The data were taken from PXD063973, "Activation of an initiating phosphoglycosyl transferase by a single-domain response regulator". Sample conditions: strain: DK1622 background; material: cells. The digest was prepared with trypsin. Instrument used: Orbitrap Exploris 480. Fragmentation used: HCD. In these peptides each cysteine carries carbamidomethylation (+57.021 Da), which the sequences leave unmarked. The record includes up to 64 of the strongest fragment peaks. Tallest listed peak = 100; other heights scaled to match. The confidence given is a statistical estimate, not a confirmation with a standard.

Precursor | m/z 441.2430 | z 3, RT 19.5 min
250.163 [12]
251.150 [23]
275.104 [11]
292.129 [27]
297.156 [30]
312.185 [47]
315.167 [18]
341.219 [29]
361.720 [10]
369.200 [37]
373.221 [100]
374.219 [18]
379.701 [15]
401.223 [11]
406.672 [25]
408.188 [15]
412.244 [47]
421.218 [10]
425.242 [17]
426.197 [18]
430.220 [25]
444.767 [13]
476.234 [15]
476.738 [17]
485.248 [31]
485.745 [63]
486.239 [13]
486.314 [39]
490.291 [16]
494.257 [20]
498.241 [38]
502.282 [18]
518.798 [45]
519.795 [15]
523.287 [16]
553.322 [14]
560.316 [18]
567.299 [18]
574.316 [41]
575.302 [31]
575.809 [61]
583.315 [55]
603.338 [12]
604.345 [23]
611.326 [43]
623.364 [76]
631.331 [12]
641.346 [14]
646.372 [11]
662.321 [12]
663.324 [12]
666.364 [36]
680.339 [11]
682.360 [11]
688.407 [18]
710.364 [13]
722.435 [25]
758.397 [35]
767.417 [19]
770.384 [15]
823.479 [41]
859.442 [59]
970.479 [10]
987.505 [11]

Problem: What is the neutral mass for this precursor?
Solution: 1320.707 Da, from (m/z − 1.00728) × 3.

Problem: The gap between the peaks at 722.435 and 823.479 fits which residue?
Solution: Gap: 101.044 | Match: threonine (T) | Residue mass: 101.048

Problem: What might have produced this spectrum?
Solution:
1) GVEGGVTVHIPTR - strong

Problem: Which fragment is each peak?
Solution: {"312.185": "y5^2", "315.167": "int(GGVT)", "361.720": "y6^2", "373.221": "y3", "412.244": "y7^2", "490.291": "y9^2", "518.798": "y10^2", "574.316": "b12^2", "583.315": "y11^2", "623.364": "y5", "722.435": "y6", "823.479": "y7"}

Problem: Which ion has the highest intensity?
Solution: What appears at m/z 373.221 is y3, namely the last 3 residues (PTR), charge 1+.

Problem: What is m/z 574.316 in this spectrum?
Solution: m/z 574.316 is assigned as b12^2, that is, the first 12 residues (GVEGGVTVHIPT), charge 2+.

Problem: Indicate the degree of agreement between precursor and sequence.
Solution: Computed m/z 441.2456, giving -5.9 ppm error.